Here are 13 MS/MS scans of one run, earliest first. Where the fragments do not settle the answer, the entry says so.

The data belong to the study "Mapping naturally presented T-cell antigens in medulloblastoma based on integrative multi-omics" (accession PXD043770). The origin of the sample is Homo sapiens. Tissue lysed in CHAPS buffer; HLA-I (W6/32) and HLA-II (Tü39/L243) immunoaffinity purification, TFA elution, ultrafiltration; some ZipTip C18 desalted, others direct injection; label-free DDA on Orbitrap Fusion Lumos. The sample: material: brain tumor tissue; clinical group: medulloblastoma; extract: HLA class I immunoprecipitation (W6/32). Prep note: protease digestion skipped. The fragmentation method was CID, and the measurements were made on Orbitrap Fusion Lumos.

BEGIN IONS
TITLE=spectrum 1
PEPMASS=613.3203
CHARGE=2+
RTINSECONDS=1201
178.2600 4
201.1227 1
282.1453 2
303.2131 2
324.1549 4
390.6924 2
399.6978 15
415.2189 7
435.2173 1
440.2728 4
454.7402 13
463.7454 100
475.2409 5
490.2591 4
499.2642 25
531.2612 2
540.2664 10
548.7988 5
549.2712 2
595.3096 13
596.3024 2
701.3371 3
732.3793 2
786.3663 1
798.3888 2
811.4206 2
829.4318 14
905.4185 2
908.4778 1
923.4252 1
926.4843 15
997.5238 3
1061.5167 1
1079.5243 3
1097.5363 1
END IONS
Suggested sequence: EVAPPEYHRK, very strong
Modifications: none; Calculated mass: 1224.6251 Da; Backbone bonds with an ion: 8 of 9
Explained peaks: 201.1227 -> a2, 282.1453 -> b3-H2O, 303.2131 -> y2, 324.1549 -> internal PPE, 415.2189 -> y6^2, 440.2728 -> y3, 454.7402 -> y7-H2O^2, 463.7454 -> y7^2, 490.2591 -> y8-H2O^2, 499.2642 -> y8^2, 531.2612 -> b9-H2O^2, 540.2664 -> b9^2, 548.7988 -> y9^2, 732.3793 -> y5, 786.3663 -> b7, 811.4206 -> y6-H2O, 829.4318 -> y6, 905.4185 -> b8-H2O, 908.4778 -> y7-H2O, 923.4252 -> b8, 926.4843 -> y7, 997.5238 -> y8, 1061.5167 -> b9-H2O, 1079.5243 -> b9

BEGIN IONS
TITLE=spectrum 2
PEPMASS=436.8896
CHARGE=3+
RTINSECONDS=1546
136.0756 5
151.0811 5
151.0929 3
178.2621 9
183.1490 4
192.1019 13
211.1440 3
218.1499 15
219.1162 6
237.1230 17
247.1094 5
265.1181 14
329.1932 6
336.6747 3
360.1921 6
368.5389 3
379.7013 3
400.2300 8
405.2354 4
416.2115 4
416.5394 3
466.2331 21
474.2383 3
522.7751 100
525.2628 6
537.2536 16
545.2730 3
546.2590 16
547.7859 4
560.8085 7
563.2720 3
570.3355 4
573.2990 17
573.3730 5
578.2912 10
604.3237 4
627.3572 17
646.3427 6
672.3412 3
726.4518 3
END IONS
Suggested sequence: YTIGRDAQADAK, strong
Modifications: none; Calculated mass: 1307.6470 Da; Backbone bonds with an ion: 4 of 11
Explained peaks: 136.0756 -> immonium Y, 218.1499 -> y2, 237.1230 -> a2, 247.1094 -> b2-H2O, 265.1181 -> b2, 360.1921 -> b3-H2O, 466.2331 -> y9^2, 522.7751 -> y10^2, 537.2536 -> b10-H2O^2, 546.2590 -> b10^2, 573.2990 -> y11^2

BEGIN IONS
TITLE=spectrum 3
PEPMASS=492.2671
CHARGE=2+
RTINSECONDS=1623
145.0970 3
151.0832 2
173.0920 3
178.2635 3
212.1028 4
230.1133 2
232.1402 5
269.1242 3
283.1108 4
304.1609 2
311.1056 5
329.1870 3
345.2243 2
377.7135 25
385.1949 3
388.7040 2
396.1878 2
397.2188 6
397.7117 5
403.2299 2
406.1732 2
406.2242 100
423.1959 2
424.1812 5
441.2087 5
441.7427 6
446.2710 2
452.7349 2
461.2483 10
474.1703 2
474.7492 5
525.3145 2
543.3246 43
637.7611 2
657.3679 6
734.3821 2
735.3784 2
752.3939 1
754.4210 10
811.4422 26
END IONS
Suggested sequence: TAGPNPTLGR, very strong
Modifications: none; Calculated mass: 982.5196 Da; Backbone bonds with an ion: 8 of 9
Explained peaks: 145.0970 -> a2, 173.0920 -> b2, 212.1028 -> b3-H2O, 230.1133 -> b3, 232.1402 -> y2, 269.1242 -> internal GPN, 329.1870 -> y6^2, 345.2243 -> y3, 377.7135 -> y7^2, 397.2188 -> y8-H2O^2, 397.7117 -> y8-NH3^2, 406.2242 -> y8^2, 423.1959 -> b5-H2O, 424.1812 -> b5-NH3, 441.2087 -> b5, 441.7427 -> y9^2, 446.2710 -> y4, 525.3145 -> y5-H2O, 543.3246 -> y5, 657.3679 -> y6, 734.3821 -> b8-H2O, 752.3939 -> b8, 754.4210 -> y7, 811.4422 -> y8

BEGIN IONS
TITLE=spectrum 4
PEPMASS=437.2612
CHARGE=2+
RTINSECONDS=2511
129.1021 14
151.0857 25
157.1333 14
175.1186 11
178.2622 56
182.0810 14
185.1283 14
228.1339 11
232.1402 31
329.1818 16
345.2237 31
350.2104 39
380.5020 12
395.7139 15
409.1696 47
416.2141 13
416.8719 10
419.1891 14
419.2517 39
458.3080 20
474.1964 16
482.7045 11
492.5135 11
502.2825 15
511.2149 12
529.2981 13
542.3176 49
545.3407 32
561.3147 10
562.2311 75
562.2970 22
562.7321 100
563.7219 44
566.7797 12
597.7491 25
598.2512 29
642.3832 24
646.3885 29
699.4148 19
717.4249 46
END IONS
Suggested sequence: GVATSILGR, very strong
Modifications: none; Calculated mass: 872.5080 Da; Backbone bonds with an ion: 7 of 8
Explained peaks: 129.1021 -> a2, 175.1186 -> y1, 228.1339 -> b3, 232.1402 -> y2, 329.1818 -> b4, 345.2237 -> y3, 350.2104 -> y7-H2O^2, 416.2141 -> b5, 458.3080 -> y4, 529.2981 -> b6, 545.3407 -> y5, 642.3832 -> b7, 646.3885 -> y6, 717.4249 -> y7

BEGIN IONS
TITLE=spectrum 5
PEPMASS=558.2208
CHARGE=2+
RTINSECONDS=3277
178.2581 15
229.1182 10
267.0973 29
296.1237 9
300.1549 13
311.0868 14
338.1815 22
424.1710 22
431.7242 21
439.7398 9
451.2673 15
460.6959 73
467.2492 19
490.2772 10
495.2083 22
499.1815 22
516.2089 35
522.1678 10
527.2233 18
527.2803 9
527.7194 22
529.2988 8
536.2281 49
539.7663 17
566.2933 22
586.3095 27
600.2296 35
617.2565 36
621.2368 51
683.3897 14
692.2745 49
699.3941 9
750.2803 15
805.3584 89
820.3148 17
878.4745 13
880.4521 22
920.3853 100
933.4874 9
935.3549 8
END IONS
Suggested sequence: GYDYTGYNY, strong
Modifications: none; Calculated mass: 1114.4244 Da; Backbone bonds with an ion: 3 of 8
Explained peaks: 296.1237 -> y2, 499.1815 -> b4, 516.2089 -> y4, 600.2296 -> b5, 617.2565 -> y5, 820.3148 -> b7

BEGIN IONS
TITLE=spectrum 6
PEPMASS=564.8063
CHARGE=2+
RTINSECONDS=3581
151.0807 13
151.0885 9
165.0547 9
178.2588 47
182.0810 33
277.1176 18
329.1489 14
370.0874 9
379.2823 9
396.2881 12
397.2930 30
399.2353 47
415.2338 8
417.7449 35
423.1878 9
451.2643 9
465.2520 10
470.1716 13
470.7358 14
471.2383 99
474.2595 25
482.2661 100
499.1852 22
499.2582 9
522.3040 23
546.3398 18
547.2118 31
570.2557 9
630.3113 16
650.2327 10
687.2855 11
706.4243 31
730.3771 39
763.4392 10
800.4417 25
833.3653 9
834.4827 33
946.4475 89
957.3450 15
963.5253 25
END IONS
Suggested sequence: RELPPLGAEF, very strong
Modifications: none; Calculated mass: 1127.5975 Da; Backbone bonds with an ion: 5 of 9
Explained peaks: 277.1176 -> y2-H2O, 399.2353 -> b3, 417.7449 -> b8^2, 423.1878 -> y4, 482.2661 -> b9^2, 706.4243 -> b6, 730.3771 -> y7, 763.4392 -> b7, 834.4827 -> b8, 963.5253 -> b9

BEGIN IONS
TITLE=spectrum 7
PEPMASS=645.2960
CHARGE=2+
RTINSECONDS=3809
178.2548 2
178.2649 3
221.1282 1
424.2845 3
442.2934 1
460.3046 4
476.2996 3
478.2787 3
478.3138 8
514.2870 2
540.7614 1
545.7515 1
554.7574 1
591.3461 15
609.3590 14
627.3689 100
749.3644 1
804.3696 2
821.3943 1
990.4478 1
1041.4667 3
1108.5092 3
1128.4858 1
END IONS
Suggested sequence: TFYEFRTYY, strong
Modifications: none; Calculated mass: 1288.5764 Da; Backbone bonds with an ion: 3 of 8
Explained peaks: 221.1282 -> a2, 545.7515 -> b8-H2O^2, 554.7574 -> b8^2, 749.3644 -> y5, 1041.4667 -> y7, 1108.5092 -> b8

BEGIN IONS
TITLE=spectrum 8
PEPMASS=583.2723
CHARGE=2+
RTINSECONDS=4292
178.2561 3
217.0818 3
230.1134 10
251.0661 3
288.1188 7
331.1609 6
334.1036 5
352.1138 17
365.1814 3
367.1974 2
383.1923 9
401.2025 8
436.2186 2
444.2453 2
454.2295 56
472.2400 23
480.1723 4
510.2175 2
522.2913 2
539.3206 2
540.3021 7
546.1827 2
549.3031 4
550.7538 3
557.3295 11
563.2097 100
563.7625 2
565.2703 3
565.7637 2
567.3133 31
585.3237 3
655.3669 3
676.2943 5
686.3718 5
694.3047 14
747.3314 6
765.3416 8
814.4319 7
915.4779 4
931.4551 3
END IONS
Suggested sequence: SEALAQPATDY, strong
Modifications: none; Calculated mass: 1164.5299 Da; Backbone bonds with an ion: 4 of 10
Explained peaks: 217.0818 -> b2, 288.1188 -> b3, 383.1923 -> b4-H2O, 401.2025 -> b4, 444.2453 -> a5, 454.2295 -> b5-H2O, 472.2400 -> b5, 676.2943 -> y6-H2O, 694.3047 -> y6, 747.3314 -> y7-H2O, 765.3416 -> y7, 931.4551 -> y9-H2O

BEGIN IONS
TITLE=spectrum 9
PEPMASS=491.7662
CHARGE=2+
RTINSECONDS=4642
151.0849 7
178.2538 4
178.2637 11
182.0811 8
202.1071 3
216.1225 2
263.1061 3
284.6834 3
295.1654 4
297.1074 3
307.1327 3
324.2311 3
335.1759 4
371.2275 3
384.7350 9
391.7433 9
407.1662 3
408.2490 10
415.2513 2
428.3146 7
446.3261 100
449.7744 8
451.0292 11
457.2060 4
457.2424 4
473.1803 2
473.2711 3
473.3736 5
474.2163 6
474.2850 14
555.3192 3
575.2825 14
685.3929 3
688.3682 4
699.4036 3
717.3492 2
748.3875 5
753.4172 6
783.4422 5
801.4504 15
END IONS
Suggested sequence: AASPTFLLY, very strong
Modifications: none; Calculated mass: 981.5171 Da; Backbone bonds with an ion: 5 of 8
Explained peaks: 182.0811 -> y1, 295.1654 -> y2, 408.2490 -> y3, 555.3192 -> y4, 575.2825 -> b6, 688.3682 -> b7, 753.4172 -> y6, 783.4422 -> b8-H2O, 801.4504 -> b8

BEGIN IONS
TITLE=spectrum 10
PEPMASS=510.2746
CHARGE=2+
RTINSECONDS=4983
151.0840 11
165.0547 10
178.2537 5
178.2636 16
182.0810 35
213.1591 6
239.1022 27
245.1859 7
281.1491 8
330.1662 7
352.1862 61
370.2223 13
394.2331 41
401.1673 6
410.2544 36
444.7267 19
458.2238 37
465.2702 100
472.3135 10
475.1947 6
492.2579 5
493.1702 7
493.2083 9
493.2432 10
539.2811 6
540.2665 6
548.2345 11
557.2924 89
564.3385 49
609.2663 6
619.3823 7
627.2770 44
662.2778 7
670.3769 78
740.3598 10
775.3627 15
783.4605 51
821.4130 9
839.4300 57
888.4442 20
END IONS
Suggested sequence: AEAEFNILL, moderate or DVDAFNLLL, very weak
Explained peaks, assuming the first: 245.1859 -> y2, 401.1673 -> b4, 472.3135 -> y4, 548.2345 -> b5, 619.3823 -> y5, 662.2778 -> b6, 775.3627 -> b7, 888.4442 -> b8
Probably mixed in: STFSGFLVY/2 at m/z 510.76, with 182.0810 -> y1, 281.1491 -> y2, 394.2331 -> y3, 627.2770 -> b6, 740.3598 -> b7, 839.4300 -> b8

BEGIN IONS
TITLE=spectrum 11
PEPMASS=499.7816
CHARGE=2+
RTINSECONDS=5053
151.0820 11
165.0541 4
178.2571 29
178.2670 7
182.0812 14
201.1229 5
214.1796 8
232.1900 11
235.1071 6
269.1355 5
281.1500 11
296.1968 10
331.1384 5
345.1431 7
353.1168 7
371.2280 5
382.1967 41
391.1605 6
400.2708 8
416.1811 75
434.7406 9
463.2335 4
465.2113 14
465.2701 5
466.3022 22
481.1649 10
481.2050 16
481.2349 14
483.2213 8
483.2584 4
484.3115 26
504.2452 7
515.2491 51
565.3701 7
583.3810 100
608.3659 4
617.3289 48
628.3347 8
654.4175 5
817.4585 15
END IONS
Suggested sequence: SVLALVAYY, strong or SIGIIVFSY, very weak
Modifications: none; Calculated mass: 997.5484 Da; Backbone bonds with an ion: 5 of 8
Explained peaks, assuming the first: 182.0812 -> y1, 235.1071 -> internal AY, 345.1431 -> y2, 371.2280 -> b4, 416.1811 -> y3, 466.3022 -> b5-H2O, 484.3115 -> b5, 515.2491 -> y4, 565.3701 -> b6-H2O, 583.3810 -> b6, 628.3347 -> y5, 654.4175 -> b7
Probably mixed in: GFADIITVY/2 at m/z 499.76, with 281.1500 -> y2, 382.1967 -> y3, 391.1605 -> b4, 504.2452 -> b5, 608.3659 -> y5, 617.3289 -> b6

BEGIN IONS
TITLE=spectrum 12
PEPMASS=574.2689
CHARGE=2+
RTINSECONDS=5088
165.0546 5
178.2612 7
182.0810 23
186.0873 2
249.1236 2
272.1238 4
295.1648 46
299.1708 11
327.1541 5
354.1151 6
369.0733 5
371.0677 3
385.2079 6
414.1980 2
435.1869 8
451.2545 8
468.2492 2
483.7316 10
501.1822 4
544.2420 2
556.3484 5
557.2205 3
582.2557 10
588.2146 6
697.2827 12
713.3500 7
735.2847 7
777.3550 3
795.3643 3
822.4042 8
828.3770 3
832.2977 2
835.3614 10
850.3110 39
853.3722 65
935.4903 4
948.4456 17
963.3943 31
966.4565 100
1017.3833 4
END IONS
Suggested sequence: TFADFDGVLY, very strong
Modifications: none; Calculated mass: 1146.5233 Da; Backbone bonds with an ion: 7 of 9
Explained peaks: 182.0810 -> y1, 249.1236 -> b2, 272.1238 -> internal DGV, 295.1648 -> y2, 385.2079 -> internal DGVL, 435.1869 -> b4, 451.2545 -> y4, 582.2557 -> b5, 697.2827 -> b6, 713.3500 -> y6, 828.3770 -> y7, 835.3614 -> b8-H2O, 853.3722 -> b8, 948.4456 -> b9-H2O, 966.4565 -> b9

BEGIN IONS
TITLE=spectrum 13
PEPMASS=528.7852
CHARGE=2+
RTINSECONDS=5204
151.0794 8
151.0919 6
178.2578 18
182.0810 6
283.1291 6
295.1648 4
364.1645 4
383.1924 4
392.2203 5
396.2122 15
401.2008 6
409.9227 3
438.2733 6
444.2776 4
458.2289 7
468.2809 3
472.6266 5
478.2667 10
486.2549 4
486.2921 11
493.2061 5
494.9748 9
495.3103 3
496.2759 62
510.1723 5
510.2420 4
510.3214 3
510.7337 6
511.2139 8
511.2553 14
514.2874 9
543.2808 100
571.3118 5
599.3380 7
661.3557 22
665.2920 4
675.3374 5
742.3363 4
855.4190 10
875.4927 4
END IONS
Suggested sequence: GTIEIFLTY, very strong
Modifications: none; Calculated mass: 1055.5539 Da; Backbone bonds with an ion: 5 of 8
Explained peaks: 182.0810 -> y1, 283.1291 -> y2, 383.1924 -> b4-H2O, 396.2122 -> y3, 401.2008 -> b4, 486.2921 -> a5, 496.2759 -> b5-H2O, 514.2874 -> b5, 543.2808 -> y4, 661.3557 -> b6, 875.4927 -> b8